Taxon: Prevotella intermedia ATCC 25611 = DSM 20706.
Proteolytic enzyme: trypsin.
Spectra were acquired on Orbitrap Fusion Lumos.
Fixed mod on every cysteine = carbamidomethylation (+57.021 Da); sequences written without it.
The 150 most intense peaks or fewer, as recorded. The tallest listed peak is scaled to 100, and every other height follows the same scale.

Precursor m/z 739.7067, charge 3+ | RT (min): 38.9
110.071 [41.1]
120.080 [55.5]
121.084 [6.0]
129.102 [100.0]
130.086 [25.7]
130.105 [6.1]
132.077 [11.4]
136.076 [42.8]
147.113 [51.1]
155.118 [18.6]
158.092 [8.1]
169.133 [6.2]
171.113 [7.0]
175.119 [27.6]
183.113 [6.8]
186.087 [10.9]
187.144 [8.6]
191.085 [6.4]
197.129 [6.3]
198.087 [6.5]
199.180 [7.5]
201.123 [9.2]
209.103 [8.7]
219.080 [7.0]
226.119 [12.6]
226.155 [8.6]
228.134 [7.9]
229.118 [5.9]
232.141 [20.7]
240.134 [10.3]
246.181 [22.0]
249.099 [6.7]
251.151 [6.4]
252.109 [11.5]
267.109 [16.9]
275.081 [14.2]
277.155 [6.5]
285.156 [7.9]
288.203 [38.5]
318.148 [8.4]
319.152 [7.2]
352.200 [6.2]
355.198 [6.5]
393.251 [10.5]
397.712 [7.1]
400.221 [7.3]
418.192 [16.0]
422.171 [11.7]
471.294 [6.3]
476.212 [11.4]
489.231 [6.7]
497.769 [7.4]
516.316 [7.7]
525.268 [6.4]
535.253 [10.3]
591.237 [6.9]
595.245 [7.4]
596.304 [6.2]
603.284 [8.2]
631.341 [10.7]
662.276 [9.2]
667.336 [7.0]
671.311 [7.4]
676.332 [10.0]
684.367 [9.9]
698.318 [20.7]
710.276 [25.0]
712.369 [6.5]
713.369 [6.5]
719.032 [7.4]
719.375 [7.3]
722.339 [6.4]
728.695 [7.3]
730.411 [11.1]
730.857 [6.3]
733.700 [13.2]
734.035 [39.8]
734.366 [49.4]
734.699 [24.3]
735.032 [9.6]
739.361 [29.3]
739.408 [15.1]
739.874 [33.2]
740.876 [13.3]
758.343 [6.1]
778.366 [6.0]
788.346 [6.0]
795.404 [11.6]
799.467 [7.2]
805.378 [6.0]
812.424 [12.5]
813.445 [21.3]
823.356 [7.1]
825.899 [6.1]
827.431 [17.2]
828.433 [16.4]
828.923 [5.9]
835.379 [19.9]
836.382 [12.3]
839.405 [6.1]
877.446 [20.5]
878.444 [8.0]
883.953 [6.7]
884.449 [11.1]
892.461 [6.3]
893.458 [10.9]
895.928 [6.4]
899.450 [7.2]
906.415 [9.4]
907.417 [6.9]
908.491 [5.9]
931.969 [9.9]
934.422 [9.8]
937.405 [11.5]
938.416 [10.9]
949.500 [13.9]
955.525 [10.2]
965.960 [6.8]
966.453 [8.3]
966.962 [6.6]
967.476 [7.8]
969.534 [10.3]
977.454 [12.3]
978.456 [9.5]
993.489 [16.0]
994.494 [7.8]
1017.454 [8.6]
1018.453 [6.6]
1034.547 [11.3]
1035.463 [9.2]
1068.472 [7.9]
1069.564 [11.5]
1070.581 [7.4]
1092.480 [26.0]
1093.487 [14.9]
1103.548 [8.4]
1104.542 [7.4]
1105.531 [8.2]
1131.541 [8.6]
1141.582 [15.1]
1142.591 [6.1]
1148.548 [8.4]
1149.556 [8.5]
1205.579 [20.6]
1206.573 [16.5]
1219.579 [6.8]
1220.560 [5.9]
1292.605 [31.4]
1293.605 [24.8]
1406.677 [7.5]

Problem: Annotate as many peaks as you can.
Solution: y1-H2O+ at 129.102 | y1+ at 147.113 | prec-NH3+++ iso1 at 734.366 | imm Y at 136.076 | imm H at 110.071 | prec-NH3+++ at 734.035 | y11+ at 1292.605 | y9+ at 1092.480 | y1-NH3+ at 130.086 | y11+ iso1 at 1293.605 | prec-NH3+++ iso2 at 734.699 | y5+ at 698.318 | y6+ at 835.379 | y6++ at 418.192 | y9+ iso1 at 1093.487 | prec-H2O+++ at 733.700 | b8+ at 812.424 | y8+ at 977.454 | y6+ iso1 at 836.382 | y3+ at 422.171 | b8-NH3+ at 795.404 | b2+ at 186.087 | y4+ at 535.253 | b7+ at 684.367 | prec-NH3+++ iso3 at 735.032 | y8+ iso1 at 978.456 | y7+ at 906.415 | y10++ at 603.284 | a2+ at 158.092 | b3+ at 285.156 | b10-H2O++ at 497.769 | internal-KEAA at 400.221 | b8-H2O++ at 397.712 | b7-NH3+ at 667.336 | y7+ iso1 at 907.417 | y8++ at 489.231 | b5-NH3+ at 525.268 | b6-NH3+ at 596.304 | y1-H2O+ iso1 at 130.105 | b9-NH3+ at 908.491

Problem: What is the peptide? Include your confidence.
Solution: QGVKEAAQISLDAAHYLCDK
Match confidence: 0.99
Further peaks fit a co-eluting peptide: NCGDGVM(ox)VDDIIR (2+, m/z 740.33): y1+ at 175.119 | b2+ at 275.081 | y2+ at 288.203 | y4+ at 516.316 | y5+ at 631.341 | y6+ at 730.411 | y7+ at 877.446 | y11+ at 1205.579